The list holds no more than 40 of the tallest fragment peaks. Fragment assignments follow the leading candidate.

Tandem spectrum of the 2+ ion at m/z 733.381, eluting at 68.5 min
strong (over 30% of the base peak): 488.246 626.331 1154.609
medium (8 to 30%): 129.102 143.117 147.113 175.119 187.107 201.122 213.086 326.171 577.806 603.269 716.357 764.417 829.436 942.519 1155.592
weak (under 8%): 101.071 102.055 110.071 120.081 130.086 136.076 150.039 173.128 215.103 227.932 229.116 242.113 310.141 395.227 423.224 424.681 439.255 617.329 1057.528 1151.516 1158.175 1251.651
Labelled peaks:
175.119 y1 +R
488.246 y4 +SPE
603.269 y5 +D
716.357 y6 +L
829.436 y7 +L
942.519 y8 +I
1154.609 y10 +PD
577.806 y10 2+
1251.651 y11 +P
626.331 y11 2+
215.103 b2 +DV
617.329 y11-H2O 2+
187.107 a2
201.122 internal DI-CO
213.086 internal PD
229.116 internal DI
310.141 internal PPD
326.171 internal PDI
423.224 internal PPDI
439.255 internal PDIL
102.055 imm E
Proposed sequence: DVPPDILLDSPER
Estimated probability: 0.99
PTMs: none | Elemental formula: C64H104N16O23 | Monoisotopic mass: 1464.7460 Da | Bond coverage: 8 of 12 | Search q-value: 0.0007 | Protein: Nipped-B-like protein (NIPBL, Q6KC79) | Location: 309-321 | Protein's organism: Homo sapiens | Observed mass: 1464.747 Da

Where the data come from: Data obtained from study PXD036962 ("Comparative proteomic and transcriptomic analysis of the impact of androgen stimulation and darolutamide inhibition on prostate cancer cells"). The sample analysed here came from Homo sapiens. The sample: strain: VCaP; material: prostate cancer cell line. The peptides result from digestion with trypsin. Which instrument and fragmentation? Q Exactive Plus and HCD.